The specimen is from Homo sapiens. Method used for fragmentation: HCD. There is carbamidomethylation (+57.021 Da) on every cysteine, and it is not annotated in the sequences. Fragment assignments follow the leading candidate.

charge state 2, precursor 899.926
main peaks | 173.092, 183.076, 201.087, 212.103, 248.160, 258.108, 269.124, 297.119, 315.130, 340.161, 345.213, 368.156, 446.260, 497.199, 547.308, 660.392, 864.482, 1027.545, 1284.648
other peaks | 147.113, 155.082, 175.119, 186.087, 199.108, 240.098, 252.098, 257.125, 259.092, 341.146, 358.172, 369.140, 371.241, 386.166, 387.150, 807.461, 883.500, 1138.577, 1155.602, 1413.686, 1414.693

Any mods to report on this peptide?
Negative.

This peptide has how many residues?
Number of residues: 17.

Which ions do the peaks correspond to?
147.113: y1
248.160: y2
345.213: y3
446.260: y4
547.308: y5
660.392: y6
807.461: y7
864.482: y8
1027.545: y9
1155.602: y10
1284.648: y11
1413.686: y12
201.087: b2
258.108: b3
315.130: b4
386.166: b5
1138.577: y10-NH3
183.076: b2-H2O
240.098: b3-H2O
297.119: b4-H2O
368.156: b5-H2O
497.199: b6-H2O
173.092: a2
358.172: a5
186.087: int AGG
199.108: int TP
257.125: int AGGA
259.092: int EE
369.140: int EEQ-H2O
387.150: int EEQ
1414.693: y12 iso1

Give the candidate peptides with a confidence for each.
* EAGGAEEQYGFLTTPTK [0.99]

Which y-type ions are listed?
y1, y2, y3, y4, y5, y6, y7, y8, y9, y10, y11 and y12.

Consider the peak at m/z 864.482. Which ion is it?
The signal at m/z 864.482 corresponds to y8, namely the last 8 residues (GFLTTPTK), charge 1+.

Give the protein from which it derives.
Microtubule-associated protein 1B (MAP1B, P46821), residues 1054 to 1070.